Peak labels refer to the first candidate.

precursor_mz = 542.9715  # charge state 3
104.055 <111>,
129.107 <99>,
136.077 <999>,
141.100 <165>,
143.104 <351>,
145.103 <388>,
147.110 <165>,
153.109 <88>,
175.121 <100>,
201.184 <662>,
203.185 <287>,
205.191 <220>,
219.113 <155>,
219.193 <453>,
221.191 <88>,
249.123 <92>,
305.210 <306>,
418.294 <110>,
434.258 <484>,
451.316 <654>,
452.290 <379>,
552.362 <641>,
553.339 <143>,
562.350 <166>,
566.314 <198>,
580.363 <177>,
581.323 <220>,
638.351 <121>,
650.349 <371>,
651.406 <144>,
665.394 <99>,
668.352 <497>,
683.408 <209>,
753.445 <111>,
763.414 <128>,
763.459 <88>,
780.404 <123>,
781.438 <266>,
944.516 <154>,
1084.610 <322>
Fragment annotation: 451.316 (y1), 552.362 (y2), 683.408 (y3), 434.258 (b1), 581.323 (b2), 668.352 (b3), 781.438 (b4), 944.516 (b5), 665.394 (y3-H2O), 650.349 (b3-H2O), 763.414 (b4-H2O), 553.339 (a2), 753.445 (a4), 104.055 (M immonium), 136.077 (Y immonium), 305.210 (cleaved tag)
Assignment: [iTRAQ8plex]-EFSIYMTK[iTRAQ8plex] - 99%
Mods: an iTRAQ 8-plex tag on the N-terminus and an iTRAQ 8-plex tag on K8 | Formula: C61[13C]14H119N15[15N]2O20S | Calculated monoisotopic mass: 1625.8948 Da | Error: -1.3 ppm | Intensity explained: 51% | Bonds covered: 7 of 7 | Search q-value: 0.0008 | From protein: Aspartate aminotransferase, mitochondrial (GOT2, P00505) | Order not fixed by the main ion series: none

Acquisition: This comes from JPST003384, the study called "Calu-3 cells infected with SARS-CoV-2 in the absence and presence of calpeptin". The sample derives from Homo sapiens. Experimental condition: strain: Calu-3; material: cells. Enzyme: trypsin. Analysis was carried out on TripleTOF 5600.